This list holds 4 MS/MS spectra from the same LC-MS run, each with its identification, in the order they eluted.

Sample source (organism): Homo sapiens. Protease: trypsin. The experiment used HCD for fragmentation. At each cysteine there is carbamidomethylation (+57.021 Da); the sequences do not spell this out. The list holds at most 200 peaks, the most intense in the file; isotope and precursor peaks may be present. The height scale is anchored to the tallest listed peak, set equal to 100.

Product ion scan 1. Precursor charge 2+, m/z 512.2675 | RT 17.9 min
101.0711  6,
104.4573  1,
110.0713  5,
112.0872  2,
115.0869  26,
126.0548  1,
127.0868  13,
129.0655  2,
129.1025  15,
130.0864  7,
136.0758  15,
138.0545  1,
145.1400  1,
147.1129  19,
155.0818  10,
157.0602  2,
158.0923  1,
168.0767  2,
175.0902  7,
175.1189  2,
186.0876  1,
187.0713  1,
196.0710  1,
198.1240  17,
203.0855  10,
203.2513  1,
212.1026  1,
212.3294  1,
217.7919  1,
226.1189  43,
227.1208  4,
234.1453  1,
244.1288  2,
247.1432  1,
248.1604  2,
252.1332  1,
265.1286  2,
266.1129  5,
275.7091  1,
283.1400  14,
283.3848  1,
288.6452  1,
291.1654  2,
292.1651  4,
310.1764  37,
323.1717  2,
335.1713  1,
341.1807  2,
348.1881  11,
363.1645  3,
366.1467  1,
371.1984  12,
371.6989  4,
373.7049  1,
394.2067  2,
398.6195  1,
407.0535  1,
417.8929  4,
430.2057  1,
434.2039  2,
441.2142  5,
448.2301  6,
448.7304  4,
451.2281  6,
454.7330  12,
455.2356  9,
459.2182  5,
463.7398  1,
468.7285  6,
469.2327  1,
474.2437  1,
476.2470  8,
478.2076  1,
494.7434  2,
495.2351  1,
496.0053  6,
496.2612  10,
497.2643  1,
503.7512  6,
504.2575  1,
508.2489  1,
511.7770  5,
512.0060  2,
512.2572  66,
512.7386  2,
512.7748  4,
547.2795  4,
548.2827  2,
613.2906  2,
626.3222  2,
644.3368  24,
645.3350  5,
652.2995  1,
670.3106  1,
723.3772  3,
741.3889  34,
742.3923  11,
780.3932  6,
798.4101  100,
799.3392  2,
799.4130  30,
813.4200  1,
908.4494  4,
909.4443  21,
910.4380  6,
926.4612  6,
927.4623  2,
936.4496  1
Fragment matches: 147.11 y1 +K, 234.15 y2 +S, 291.17 y3 +G, 348.19 y4 +G, 476.25 y5 +Q, 547.28 y6 +A, 644.34 y7 +P, 741.39 y8 +P, 371.20 y8^2, 798.41 y9 +G, 926.46 y10 +Q, 463.74 y10^2, 226.12 b2 +PQ, 283.14 b3 +G, 129.10 y1-H2O, 130.09 y1-NH3, 459.22 y5-NH3, 626.32 y7-H2O, 723.38 y8-H2O, 780.39 y9-H2O, 909.44 y10-NH3, 454.73 y10-H2O^2, 265.13 b3-H2O, 266.11 b3-NH3, 363.16 b4-NH3, 198.12 a2, 503.75 parent-NH3^2, 127.09 internal GP-CO, 155.08 internal GP, 158.09 internal QG-CO, 186.09 internal QG, 252.13 internal GPP, 323.17 internal GPPA, 394.21 internal PPAQ, 451.23 internal PPAQG, 508.25 internal PPAQGG, 101.07 Q immonium, 227.12 b2+i, 371.70 y8^2+i, 455.24 y10-H2O^2+i, 504.26 parent-NH3^2+i, 548.28 y6+i, 645.34 y7+i, 742.39 y8+i, 799.41 y9+i, 927.46 y10+i
Ranked matches:
- PQGPPAQGGSK 99%
Formula: C43H70N14O15
Theoretical neutral mass: 1022.5145 Da
Mass error: +5.8 ppm

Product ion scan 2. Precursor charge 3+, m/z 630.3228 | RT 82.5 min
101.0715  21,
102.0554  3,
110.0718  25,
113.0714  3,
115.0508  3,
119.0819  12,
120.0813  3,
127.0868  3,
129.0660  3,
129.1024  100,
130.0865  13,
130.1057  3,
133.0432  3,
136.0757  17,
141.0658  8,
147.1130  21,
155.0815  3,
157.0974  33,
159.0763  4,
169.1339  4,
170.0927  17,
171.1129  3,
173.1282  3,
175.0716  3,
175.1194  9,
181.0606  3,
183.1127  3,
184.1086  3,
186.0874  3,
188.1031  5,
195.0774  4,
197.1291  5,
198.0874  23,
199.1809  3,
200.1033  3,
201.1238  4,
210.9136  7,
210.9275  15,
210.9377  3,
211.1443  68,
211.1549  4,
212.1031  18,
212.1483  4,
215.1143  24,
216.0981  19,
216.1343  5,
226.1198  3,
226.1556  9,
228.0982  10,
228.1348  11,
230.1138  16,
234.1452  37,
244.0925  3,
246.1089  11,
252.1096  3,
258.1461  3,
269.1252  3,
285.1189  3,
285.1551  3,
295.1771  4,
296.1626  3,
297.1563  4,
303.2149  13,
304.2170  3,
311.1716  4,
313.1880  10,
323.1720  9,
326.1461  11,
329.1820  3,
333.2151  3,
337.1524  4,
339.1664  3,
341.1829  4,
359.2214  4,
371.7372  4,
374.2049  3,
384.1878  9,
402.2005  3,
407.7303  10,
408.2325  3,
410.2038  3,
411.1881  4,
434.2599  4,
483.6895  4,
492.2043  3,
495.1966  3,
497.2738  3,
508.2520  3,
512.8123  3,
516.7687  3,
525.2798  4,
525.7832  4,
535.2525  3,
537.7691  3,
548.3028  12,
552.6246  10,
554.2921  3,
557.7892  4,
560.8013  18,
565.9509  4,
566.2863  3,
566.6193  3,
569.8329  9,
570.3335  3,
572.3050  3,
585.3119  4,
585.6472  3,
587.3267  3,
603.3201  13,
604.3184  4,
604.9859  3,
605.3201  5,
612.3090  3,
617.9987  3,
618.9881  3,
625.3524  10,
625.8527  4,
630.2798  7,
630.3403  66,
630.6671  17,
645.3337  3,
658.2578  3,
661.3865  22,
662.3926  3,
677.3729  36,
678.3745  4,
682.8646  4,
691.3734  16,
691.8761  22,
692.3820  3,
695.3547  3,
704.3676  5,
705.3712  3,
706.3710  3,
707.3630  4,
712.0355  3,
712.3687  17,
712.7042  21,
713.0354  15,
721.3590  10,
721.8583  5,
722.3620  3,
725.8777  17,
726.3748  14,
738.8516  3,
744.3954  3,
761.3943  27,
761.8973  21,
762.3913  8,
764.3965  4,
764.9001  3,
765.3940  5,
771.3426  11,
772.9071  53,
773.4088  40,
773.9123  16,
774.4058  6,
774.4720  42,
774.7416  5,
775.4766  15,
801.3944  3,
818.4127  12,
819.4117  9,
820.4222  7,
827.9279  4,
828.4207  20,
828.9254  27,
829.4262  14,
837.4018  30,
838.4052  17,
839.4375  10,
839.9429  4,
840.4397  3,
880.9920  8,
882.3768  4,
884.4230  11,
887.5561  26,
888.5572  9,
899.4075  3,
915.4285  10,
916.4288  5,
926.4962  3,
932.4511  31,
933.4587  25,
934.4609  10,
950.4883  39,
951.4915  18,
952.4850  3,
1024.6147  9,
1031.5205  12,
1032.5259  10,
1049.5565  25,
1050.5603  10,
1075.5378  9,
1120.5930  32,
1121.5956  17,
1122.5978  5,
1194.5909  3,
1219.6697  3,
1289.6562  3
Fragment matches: 147.11 y1 +K, 234.15 y2 +S, 333.22 y3 +V, 434.26 y4 +T, 548.30 y5 +N, 661.39 y6 +L, 774.47 y7 +I, 887.56 y8 +I, 1024.61 y9 +H, 512.81 y9^2, 569.83 y10^2 +N, 691.37 y12^2 +DQ, 772.91 y13^2 +Y, 115.05 b2 +GG, 216.10 b3 +T, 129.10 y1-H2O, 130.09 y1-NH3, 216.13 y2-H2O, 625.35 y11-NH3^2, 682.86 y12-NH3^2, 764.40 y13-NH3^2, 828.42 y14-NH3^2, 198.09 b3-H2O, 326.15 b4-H2O, 492.20 b9-H2O^2, 188.10 a3, 311.17 internal LNT-H2O, 329.18 internal LNT, 402.20 internal NTVS, 495.20 internal DQNH, 101.07 Q immonium, 110.07 H immonium, 136.08 Y immonium, 130.11 y1-H2O+i, 570.33 y10^2+i, 625.85 y11-NH3^2+i, 662.39 y6+i, 691.88 y12^2+i, 692.38 y12^2+2i, 764.90 y13-NH3^2+i, 773.41 y13^2+i, 773.91 y13^2+2i, 775.48 y7+i, 828.93 y14-NH3^2+i, 829.43 y14-NH3^2+2i, 888.56 y8+i
Ranked matches:
- GGTQYDQNHIILNTVSK as its M+1 isotope 90%
Formula: C81H130N24O28
Theoretical neutral mass: 1886.9486 Da

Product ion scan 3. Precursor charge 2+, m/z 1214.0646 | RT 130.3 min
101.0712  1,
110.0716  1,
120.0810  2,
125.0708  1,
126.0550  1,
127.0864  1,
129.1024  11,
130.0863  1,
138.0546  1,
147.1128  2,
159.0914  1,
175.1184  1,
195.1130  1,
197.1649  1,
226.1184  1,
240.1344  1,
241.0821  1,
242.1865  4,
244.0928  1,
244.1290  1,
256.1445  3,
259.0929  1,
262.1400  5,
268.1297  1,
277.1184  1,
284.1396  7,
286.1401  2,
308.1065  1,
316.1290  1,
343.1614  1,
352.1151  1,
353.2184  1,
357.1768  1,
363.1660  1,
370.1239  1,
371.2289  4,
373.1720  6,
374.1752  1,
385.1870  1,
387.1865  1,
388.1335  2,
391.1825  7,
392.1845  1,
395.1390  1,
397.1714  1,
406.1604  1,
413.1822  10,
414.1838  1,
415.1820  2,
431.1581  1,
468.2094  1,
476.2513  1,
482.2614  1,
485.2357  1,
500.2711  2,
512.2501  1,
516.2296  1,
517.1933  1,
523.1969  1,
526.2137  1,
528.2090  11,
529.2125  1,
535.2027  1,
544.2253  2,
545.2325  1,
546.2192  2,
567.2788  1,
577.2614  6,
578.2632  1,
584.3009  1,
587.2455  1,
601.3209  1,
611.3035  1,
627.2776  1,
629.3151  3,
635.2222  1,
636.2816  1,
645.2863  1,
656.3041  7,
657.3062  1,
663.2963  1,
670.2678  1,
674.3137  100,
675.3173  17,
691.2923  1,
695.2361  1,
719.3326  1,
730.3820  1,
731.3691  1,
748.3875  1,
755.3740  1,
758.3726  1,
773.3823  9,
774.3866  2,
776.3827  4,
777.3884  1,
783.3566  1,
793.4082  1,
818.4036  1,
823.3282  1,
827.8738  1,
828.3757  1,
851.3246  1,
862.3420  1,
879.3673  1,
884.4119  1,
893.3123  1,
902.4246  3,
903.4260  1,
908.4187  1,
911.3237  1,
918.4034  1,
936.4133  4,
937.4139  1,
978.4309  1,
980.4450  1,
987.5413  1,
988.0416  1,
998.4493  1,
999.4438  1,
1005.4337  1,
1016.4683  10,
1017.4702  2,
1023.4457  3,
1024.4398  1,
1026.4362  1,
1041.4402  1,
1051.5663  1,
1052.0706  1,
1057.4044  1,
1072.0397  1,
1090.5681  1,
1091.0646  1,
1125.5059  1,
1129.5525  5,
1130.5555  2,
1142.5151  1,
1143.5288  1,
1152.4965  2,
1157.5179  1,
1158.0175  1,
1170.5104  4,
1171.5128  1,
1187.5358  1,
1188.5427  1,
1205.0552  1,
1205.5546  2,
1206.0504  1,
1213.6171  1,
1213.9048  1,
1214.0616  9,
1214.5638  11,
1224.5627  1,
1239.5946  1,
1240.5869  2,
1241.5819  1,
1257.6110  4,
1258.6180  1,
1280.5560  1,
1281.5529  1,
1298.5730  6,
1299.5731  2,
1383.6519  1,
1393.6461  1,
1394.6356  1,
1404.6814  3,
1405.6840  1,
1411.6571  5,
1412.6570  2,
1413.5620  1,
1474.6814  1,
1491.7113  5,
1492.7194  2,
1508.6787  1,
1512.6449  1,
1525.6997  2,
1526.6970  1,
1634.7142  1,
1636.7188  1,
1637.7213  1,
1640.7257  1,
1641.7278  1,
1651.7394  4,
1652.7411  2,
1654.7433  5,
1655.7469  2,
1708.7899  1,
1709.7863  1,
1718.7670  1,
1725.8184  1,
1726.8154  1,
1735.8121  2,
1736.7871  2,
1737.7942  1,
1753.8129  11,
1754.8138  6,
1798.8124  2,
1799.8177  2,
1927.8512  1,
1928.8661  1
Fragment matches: 147.11 y1 +K, 262.14 y2 +D, 391.18 y3 +E, 577.26 y4 +W, 674.31 y5 +P, 773.38 y6 +V, 902.42 y7 +E, 1016.47 y8 +N, 1129.55 y9 +I, 1257.61 y10 +Q, 1404.68 y11 +F, 1491.71 y12 +S, 1651.74 y13 +C, 1798.81 y14 +F, 1927.85 y15 +E, 1157.52 y18^2 +KEE, 242.19 b2 +LK, 371.23 b3 +E, 500.27 b4 +E, 629.32 b5 +E, 776.38 b6 +F, 936.41 b7 +C, 1023.45 b8 +S, 1170.51 b9 +F, 1298.57 b10 +Q, 1411.66 b11 +I, 1525.70 b12 +N, 1654.74 b13 +E, 827.87 b13^2, 1753.81 b14 +V, 129.10 y1-H2O, 130.09 y1-NH3, 244.13 y2-H2O, 373.17 y3-H2O, 656.30 y5-H2O, 755.37 y6-H2O, 884.41 y7-H2O, 998.45 y8-H2O, 999.44 y8-NH3, 1239.59 y10-H2O, 1240.59 y10-NH3, 1474.68 y12-NH3, 1634.71 y13-NH3, 353.22 b3-H2O, 482.26 b4-H2O, 611.30 b5-H2O, 758.37 b6-H2O, 918.40 b7-H2O, 1005.43 b8-H2O, 1152.50 b9-H2O, 1280.56 b10-H2O, 1393.65 b11-H2O, 1508.68 b12-NH3, 1636.72 b13-H2O, 1637.72 b13-NH3, 1735.81 b14-H2O, 1736.79 b14-NH3, 601.32 a5, 748.39 a6, 908.42 a7, 1142.52 a9, 1725.82 a14, 1205.06 parent-H2O^2, 1205.55 parent-NH3^2, 1214.06 parent^2, 241.08 internal EE-H2O, 244.09 internal NE, 256.14 internal PW-CO, 259.09 internal EE, 277.12 internal EF, 284.14 internal PW, 308.11 internal FC, 316.13 internal WE, 343.16 internal NEV, 357.18 internal INE, 363.17 internal SFQ, 370.12 internal EEE-H2O, 387.19 internal KEE, 388.13 internal EEE, 395.14 internal FCS, 406.16 internal EEF, 413.18 internal PWE, 431.16 internal WED, 476.25 internal SFQI, 485.24 internal QINE, 512.25 internal EVPW, 516.23 internal KEEE, 523.20 internal CSFQ, 528.21 internal PWED, 535.20 internal EEEF, 101.07 Q immonium, 120.08 F immonium, 159.09 W immonium, 374.18 y3-H2O+i, 392.18 y3+i, 414.18 internal PWE+i, 529.21 internal PWED+i, 578.26 y4+i, 657.31 y5-H2O+i, 675.32 y5+i, 774.39 y6+i, 777.39 b6+i, 828.38 b13^2+i, 903.43 y7+i, 937.41 b7+i, 1017.47 y8+i, 1130.56 y9+i, 1158.02 y18^2+i, 1171.51 b9+i, 1206.05 parent-NH3^2+i, 1214.56 parent^2+i, 1241.58 y10-NH3+i, 1258.62 y10+i, 1281.55 b10-H2O+i, 1299.57 b10+i, 1405.68 y11+i, 1412.66 b11+i, 1492.72 y12+i, 1526.70 b12+i, 1652.74 y13+i, 1655.75 b13+i, 1726.82 a14+i, 1737.79 b14-NH3+i, 1754.81 b14+i, 1799.82 y14+i, 1928.87 y15+i
Ranked matches:
- LKEEEFCSFQINEVPWEDK 99%
Formula: C109H159N25O36S
Theoretical neutral mass: 2426.1100 Da
Mass error: +1.9 ppm

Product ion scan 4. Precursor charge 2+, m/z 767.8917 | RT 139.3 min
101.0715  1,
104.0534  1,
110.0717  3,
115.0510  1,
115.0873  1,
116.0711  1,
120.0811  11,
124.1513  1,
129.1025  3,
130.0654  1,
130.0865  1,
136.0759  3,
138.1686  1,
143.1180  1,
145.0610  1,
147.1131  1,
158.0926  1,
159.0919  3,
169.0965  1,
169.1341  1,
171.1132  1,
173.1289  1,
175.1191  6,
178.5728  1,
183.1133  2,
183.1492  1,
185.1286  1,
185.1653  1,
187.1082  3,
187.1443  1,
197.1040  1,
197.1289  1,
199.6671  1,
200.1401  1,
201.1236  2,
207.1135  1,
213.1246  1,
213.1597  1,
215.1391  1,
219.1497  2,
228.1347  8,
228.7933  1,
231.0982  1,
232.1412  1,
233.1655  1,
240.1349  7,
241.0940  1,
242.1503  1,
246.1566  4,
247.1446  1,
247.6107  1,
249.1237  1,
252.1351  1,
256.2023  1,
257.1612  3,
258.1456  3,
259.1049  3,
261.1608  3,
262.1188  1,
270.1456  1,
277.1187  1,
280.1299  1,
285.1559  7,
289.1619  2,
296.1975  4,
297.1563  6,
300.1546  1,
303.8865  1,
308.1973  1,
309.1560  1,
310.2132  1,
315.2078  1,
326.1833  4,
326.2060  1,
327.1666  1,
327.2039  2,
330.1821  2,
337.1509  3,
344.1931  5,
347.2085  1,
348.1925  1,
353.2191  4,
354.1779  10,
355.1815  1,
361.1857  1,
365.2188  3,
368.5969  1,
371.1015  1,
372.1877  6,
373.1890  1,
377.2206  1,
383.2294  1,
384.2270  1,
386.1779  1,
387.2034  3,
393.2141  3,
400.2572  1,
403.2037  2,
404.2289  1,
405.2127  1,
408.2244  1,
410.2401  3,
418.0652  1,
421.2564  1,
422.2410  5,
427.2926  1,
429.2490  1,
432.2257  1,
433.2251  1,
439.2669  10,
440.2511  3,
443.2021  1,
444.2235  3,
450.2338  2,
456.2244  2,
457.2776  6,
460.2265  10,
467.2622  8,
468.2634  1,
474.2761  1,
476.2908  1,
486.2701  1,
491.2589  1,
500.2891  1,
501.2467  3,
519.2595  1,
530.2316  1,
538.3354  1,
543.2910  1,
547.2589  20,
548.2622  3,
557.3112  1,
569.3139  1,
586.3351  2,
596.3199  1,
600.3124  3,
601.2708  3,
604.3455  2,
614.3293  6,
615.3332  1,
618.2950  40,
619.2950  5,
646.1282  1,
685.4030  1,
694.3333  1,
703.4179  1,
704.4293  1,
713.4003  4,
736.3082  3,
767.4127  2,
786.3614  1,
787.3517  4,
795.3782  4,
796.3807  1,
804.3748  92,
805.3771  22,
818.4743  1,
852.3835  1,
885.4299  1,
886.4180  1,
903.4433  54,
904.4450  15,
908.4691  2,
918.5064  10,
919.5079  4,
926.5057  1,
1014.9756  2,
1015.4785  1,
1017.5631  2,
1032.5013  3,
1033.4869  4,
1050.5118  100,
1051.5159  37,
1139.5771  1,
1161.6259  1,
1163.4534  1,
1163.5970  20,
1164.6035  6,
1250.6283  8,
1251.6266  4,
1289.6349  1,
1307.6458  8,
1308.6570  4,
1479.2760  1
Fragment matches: 175.12 y1 +R, 232.14 y2 +G, 289.16 y3 +G, 403.20 y4 +N, 460.23 y5 +G, 547.26 y6 +S, 618.30 y7 +A, 804.37 y8 +W, 903.44 y9 +V, 1050.51 y10 +F, 1163.60 y11 +I, 1250.63 y12 +S, 1307.65 y13 +G, 115.05 b2 +GG, 228.13 b3 +L, 285.16 b4 +G, 372.19 b5 +S, 158.09 y1-NH3, 386.18 y4-NH3, 443.20 y5-NH3, 530.23 y6-NH3, 601.27 y7-NH3, 786.36 y8-H2O, 787.35 y8-NH3, 885.43 y9-H2O, 886.42 y9-NH3, 1032.50 y10-H2O, 1033.49 y10-NH3, 1289.63 y13-H2O, 354.18 b5-H2O, 467.26 b6-H2O, 614.33 b7-H2O, 713.40 b8-H2O, 200.14 a3, 257.16 a4, 344.19 a5, 143.12 internal GL-CO, 145.06 internal GS, 171.11 internal GL, 173.13 internal SI-CO, 183.11 internal SI-H2O, 201.12 internal SI, 219.15 internal FV-CO, 233.17 internal IF-CO, 240.13 internal LGS-H2O, 241.09 internal SGN-H2O, 247.14 internal FV, 258.15 internal LGS, 259.10 internal SGN, 261.16 internal IF, 330.18 internal SIF-H2O, 348.19 internal SIF, 405.21 internal GSIF, 433.23 internal FVW, 444.22 internal VWAS, 120.08 F immonium, 159.09 W immonium, 355.18 b5-H2O+i, 373.19 b5+i, 468.26 b6-H2O+i, 548.26 y6+i, 615.33 b7-H2O+i, 619.30 y7+i, 805.38 y8+i, 904.45 y9+i, 1051.52 y10+i, 1164.60 y11+i, 1251.63 y12+i, 1308.66 y13+i
Ranked matches:
- GGLGSIFVWASGNGGR 99%
Formula: C68H103N21O20
Theoretical neutral mass: 1533.7688 Da
Mass error: +0.0 ppm